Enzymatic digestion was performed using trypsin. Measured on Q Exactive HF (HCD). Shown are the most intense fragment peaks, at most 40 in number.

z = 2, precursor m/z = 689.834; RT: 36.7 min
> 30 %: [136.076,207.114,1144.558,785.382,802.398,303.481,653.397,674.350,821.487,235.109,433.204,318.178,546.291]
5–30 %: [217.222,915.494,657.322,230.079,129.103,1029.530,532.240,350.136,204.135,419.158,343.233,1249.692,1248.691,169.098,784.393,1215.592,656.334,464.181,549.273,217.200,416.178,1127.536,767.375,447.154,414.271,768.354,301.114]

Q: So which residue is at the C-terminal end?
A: K, that is, lysine.

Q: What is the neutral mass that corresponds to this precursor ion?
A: 1377.653 Da, calculated as (m/z − 1.00728) × 2.

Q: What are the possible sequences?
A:
  YADNLQQLDNGK - confident

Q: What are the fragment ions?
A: {"129.103": "y1-H2O+", "136.076": "imm. Y", "204.135": "y2+", "207.114": "a2+", "230.079": "internal DN", "235.109": "b2+", "301.114": "internal ADN", "318.178": "y3+", "350.136": "b3+", "416.178": "y4-NH3+", "433.204": "y4+", "447.154": "b4-NH3+", "464.181": "b4+", "546.291": "y5+", "656.334": "y6-H2O+", "657.322": "y6-NH3+", "674.350": "y6+", "784.393": "y7-H2O+", "785.382": "y7-NH3+", "802.398": "y7+", "915.494": "y8+", "1029.530": "y9+", "1127.536": "y10-NH3+", "1144.558": "y10+", "1215.592": "y11+"}

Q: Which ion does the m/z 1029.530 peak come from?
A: For m/z 1029.530, the assignment is y9+: the last 9 residues (NLQQLDNGK), charge 1+.

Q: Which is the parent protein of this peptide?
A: Ubiquitin carboxyl-terminal hydrolase (Usp5, Q9VZU7), residues 184 to 195.

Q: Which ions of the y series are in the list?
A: y2, y3, y4, y5, y6, y7, y8, y9, y10 and y11.